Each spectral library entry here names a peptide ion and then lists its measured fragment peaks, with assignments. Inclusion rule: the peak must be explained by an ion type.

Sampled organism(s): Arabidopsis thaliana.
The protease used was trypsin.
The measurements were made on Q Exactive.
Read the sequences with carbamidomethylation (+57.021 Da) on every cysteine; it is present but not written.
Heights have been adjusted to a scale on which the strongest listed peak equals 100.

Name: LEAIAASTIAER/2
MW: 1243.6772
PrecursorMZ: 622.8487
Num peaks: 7
314.173 47 b_3
589.332 6 y_5
676.366 30 y_6
747.403 45 y_7
818.439 100 y_8
931.524 28 y_9
1002.561 65 y_10
ID confidence: 99%